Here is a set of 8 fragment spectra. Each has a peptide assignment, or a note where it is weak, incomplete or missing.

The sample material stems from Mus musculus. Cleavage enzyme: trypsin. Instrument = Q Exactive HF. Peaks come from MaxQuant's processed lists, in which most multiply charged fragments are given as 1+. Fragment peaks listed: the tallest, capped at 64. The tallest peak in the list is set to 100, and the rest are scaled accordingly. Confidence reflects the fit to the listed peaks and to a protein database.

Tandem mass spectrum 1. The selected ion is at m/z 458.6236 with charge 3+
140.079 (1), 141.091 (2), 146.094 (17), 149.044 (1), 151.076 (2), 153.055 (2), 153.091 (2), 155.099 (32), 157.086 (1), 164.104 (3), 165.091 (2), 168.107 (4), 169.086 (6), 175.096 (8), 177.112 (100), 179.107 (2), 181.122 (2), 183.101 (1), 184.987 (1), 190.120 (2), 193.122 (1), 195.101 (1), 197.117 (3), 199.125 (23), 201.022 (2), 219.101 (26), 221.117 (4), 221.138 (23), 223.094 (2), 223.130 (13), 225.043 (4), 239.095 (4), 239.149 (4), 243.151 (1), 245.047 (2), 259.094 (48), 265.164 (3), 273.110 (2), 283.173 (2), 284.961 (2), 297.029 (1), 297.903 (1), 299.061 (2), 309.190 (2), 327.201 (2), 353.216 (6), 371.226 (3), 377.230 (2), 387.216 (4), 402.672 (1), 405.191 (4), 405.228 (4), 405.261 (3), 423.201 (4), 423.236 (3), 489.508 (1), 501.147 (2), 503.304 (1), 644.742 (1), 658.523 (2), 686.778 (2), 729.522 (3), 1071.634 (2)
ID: APLAPKHIKGITK (prob. 0.60); or anything else (prob. 0.40)
Measured neutral mass: 1372.849 Da
Matched peaks: 181.122 (y3^2); 353.216 (b4)

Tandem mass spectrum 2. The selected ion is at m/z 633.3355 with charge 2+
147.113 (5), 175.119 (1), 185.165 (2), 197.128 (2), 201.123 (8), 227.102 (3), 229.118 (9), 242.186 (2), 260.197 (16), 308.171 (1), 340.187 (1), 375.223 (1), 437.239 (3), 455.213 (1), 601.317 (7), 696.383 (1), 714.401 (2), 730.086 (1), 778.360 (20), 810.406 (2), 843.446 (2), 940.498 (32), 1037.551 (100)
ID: VEPPELPEDLK (prob. 0.99)
Precursor mass error: +1.1 ppm
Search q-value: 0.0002
From protein: Protein THEM6 (Them6, Q80ZW2)
Measured neutral mass: 1264.656 Da
Residues whose order the peaks leave open: V1-E2, P7-E8
Matched peaks: 147.113 (y1); 201.123 (a2); 227.102 (EP internal); 229.118 (b2); 242.186 (y2-18); 260.197 (y2); 340.187 (PEL internal); 375.223 (y3); 437.239 (PPEL internal); 455.213 (LPED internal); 601.317 (y5); 714.401 (y6); 843.446 (y7); 940.498 (y8); 1037.551 (y9)

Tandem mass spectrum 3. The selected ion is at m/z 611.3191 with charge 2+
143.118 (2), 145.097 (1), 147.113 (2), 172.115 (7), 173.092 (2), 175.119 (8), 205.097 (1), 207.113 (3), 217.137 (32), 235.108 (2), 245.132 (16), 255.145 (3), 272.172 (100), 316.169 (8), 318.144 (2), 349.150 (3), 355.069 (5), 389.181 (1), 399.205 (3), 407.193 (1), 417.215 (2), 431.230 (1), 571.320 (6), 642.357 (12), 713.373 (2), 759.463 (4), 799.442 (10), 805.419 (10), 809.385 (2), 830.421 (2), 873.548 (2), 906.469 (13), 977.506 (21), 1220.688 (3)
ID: MLATYAAIDPR (prob. 0.99)
Precursor mass error: +1.1 ppm
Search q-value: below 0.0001
From protein: Terminal uridylyltransferase 4 (Tut4, B2RX14)
Measured neutral mass: 1220.624 Da
Residues whose order the peaks leave open: M1-L2, A7-D9
Matched peaks: 145.097 (AT-28 internal); 173.092 (AT internal); 175.119 (y1); 207.113 (YA-28 internal); 217.137 (a2); 235.108 (YA internal); 245.132 (b2); 255.145 (y2-17); 272.172 (y2); 316.169 (b3); 399.205 (b4-18); 407.193 (ATYA internal); 417.215 (b4); 571.320 (y5); 642.357 (y6); 805.419 (y7); 906.469 (y8); 977.506 (y9)

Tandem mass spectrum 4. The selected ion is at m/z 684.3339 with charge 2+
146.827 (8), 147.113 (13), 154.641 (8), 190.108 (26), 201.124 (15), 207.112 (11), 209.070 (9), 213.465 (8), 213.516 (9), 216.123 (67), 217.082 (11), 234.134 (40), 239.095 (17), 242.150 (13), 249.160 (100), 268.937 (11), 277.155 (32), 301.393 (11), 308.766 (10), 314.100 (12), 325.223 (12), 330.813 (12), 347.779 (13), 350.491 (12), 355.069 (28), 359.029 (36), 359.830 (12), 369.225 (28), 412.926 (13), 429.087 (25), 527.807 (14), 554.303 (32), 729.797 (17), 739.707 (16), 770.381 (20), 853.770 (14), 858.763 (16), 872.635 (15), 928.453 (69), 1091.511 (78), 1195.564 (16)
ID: YLYSATDGQPPR (prob. 0.90)
Precursor mass error: +1.1 ppm
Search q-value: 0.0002
From protein: Chondroitin sulfate synthase 1 (Chsy1, Q6ZQ11)
Measured neutral mass: 1366.653 Da
Residues whose order the peaks leave open: Y1-L2, S4-A5, T6-D7, G8-Q9, P10-R12
Matched peaks: 249.160 (a2); 277.155 (b2); 369.225 (y3); 554.303 (y5); 770.381 (y7); 928.453 (y9); 1091.511 (y10)

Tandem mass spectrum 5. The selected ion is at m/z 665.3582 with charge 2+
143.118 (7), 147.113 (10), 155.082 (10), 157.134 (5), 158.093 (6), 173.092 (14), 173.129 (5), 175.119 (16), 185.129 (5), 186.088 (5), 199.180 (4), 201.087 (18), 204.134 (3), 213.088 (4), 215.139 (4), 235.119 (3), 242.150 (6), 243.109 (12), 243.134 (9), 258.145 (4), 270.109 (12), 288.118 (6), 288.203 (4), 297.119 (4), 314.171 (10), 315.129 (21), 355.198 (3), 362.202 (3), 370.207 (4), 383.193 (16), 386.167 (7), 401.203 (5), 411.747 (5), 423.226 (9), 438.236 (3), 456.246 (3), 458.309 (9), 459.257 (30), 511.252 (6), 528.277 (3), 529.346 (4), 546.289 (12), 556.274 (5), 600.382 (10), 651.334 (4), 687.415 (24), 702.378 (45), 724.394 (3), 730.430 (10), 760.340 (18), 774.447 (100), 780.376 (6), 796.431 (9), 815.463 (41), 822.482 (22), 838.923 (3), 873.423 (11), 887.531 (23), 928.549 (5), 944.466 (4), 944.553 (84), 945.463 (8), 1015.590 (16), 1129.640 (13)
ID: AENAGLSSAAGLLR (prob. 0.99)
Precursor mass error: -2.2 ppm
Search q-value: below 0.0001
From protein: Transcription factor JunB (Junb, P09450)
Measured neutral mass: 1328.702 Da
Residues whose order the peaks leave open: A1-E2, G11-L12
Matched peaks: 158.093 (y1-17); 173.092 (a2); 175.119 (y1); 186.088 (NA internal); 201.087 (b2); 242.150 (AGL internal); 243.109 (NAG internal); 258.145 (GLS internal); 288.203 (y2); 297.119 (b3-18); 315.129 (b3); 386.167 (b4); 458.309 (y4); 528.277 (a6); 529.346 (y5); 556.274 (b6); 600.382 (y6); 687.415 (y7); 774.447 (y8); 887.531 (y9); 944.553 (y10); 1015.590 (y11); 1129.640 (y12)

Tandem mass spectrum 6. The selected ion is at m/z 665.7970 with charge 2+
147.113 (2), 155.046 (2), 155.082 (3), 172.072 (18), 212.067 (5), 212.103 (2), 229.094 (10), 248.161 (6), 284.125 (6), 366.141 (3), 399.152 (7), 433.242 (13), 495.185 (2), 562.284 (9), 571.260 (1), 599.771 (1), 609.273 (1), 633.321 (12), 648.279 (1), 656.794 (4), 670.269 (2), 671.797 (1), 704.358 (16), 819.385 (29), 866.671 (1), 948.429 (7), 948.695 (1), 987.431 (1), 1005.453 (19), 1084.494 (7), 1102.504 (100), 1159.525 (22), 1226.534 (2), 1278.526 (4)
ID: NGGPGEDAAEGQTK (prob. 0.99)
Precursor mass error: -0.2 ppm
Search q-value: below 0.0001
From protein: Cell growth-regulating nucleolar protein (Lyar, Q08288)
Measured neutral mass: 1329.579 Da
Residues whose order the peaks leave open: N1-G2, G11-Q12
Matched peaks: 147.113 (y1); 155.046 (b2-17); 155.082 (GP internal); 172.072 (b2); 212.067 (b3-17); 212.103 (GGP internal); 229.094 (b3); 248.161 (y2); 284.125 (PGE internal); 366.141 (b5-17); 399.152 (PGED internal); 433.242 (y4); 495.185 (b6-17); 562.284 (y5); 571.260 (y12-18^2); 599.771 (y13-18^2); 633.321 (y6); 656.794 (prec-18^2); 704.358 (y7); 819.385 (y8); 948.429 (y9); 987.431 (y10-18); 1005.453 (y10); 1084.494 (y11-18); 1102.504 (y11); 1159.525 (y12)

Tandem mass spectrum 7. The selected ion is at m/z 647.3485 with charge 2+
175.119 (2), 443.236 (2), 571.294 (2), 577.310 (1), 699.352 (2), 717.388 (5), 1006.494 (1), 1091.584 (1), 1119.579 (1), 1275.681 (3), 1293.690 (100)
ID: VSYARPSSASIR (prob. 0.90)
Precursor mass error: -1.0 ppm
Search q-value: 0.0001
Measured neutral mass: 1292.682 Da
Residues whose order the peaks leave open: V1-R5, P6-S10
Matched peaks: 175.119 (y1); 577.310 (b5); 717.388 (y7); 1006.494 (b10); 1091.584 (a11); 1119.579 (b11); 1293.690 (prec)

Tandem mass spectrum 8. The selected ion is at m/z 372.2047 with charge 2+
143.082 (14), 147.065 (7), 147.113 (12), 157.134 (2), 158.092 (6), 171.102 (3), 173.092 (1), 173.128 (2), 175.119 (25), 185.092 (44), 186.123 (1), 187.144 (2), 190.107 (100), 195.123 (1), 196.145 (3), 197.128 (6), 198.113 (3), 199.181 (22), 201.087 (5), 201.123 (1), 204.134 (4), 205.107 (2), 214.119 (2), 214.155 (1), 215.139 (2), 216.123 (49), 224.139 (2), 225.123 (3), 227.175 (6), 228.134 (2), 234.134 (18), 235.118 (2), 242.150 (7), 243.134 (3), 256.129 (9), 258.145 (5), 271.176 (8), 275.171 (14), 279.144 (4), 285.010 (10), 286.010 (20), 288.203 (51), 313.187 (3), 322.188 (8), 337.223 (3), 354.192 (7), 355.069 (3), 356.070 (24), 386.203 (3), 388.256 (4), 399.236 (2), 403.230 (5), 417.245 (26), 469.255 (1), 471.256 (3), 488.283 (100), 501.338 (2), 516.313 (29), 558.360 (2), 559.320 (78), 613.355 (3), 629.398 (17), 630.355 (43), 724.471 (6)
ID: (ac)-AAAAELR (prob. 0.99)
Precursor mass error: -3.4 ppm
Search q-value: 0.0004
From protein: Eukaryotic translation elongation factor 1 epsilon-1 (Eef1e1, Q9D1M4)
Measured neutral mass: 742.395 Da
Residues whose order the peaks leave open: none
Matched peaks: 143.082 (AA internal); 158.092 (y1-17); 173.092 (AE-28 internal); 175.119 (y1); 185.092 (b2); 201.087 (AE internal); 214.119 (AAA internal); 215.139 (EL-28 internal); 225.123 (EL-18 internal); 228.134 (a3); 243.134 (EL internal); 256.129 (b3); 271.176 (y2-17); 288.203 (y2); 399.236 (y3-18); 417.245 (y3); 471.256 (y4-17); 488.283 (y4); 559.320 (y5); 630.355 (y6)